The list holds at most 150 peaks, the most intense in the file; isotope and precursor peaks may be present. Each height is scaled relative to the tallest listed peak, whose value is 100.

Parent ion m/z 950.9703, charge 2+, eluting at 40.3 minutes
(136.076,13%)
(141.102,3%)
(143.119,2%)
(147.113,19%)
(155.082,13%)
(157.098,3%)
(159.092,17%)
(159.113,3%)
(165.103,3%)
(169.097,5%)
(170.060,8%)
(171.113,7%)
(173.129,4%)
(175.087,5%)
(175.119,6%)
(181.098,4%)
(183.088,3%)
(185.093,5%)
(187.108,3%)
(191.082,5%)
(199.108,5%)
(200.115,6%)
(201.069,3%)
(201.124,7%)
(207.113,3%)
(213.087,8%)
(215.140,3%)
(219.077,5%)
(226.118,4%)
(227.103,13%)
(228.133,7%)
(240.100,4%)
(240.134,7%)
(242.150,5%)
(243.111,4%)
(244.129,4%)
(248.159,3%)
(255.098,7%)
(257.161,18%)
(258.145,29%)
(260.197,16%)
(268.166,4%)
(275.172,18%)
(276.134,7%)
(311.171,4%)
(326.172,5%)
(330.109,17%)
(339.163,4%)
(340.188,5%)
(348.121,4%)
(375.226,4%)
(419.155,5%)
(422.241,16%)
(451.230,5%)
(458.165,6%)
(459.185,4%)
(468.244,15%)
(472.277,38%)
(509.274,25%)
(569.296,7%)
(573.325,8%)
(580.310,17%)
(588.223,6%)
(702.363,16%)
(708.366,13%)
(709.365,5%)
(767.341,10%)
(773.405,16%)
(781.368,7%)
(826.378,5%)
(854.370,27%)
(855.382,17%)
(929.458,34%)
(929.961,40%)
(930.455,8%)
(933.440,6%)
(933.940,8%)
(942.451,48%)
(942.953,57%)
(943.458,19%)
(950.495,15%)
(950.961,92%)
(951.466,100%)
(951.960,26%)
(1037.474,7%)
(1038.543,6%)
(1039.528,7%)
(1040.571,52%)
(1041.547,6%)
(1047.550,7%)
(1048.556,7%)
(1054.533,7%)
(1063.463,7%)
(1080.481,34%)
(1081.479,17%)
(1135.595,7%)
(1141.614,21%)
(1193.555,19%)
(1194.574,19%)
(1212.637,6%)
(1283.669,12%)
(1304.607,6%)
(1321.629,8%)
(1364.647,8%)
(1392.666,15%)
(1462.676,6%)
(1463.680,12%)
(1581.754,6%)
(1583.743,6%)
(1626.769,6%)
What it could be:
* [Carbamyl]-RFGSEFSPELQASFQK	moderate, 70%
Measured neutral mass: 1899.926 Da
Matched peaks:
951.47 parent++ iso1
950.96 parent++
942.95 parent-NH3++ iso1
942.45 parent-NH3++
1080.48 b9+
258.15 y2-NH3+
854.37 b7+
951.96 parent++ iso2
509.27 y4+
147.11 y1+
1193.56 b10+
943.46 parent-NH3++ iso2
275.17 y2+
257.16 y2-H2O+
580.31 y5+
1081.48 b9+ iso1
422.24 y3+
468.24 PELQ internal
1392.67 b12+
708.37 y6+
767.34 b6+
1321.63 b11+
1063.46 b9-NH3+
1047.55 y9+
1048.56 y9+ iso1
1462.68 b13-NH3+
1626.77 b14+
200.12 b1+
1304.61 b11-NH3+
709.37 y6+ iso1
340.19 PEL internal

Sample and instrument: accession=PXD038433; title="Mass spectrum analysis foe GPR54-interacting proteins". The biological material was derived from Mus musculus. Sample conditions: strain: RAW264.7; material: macrophage cell line whole-cell lysate; time: 20 minutes; extract: anti-Gpr54 immunoprecipitation, on-bead tryptic digest. The protease used was trypsin. Instrument: Q Exactive, HCD.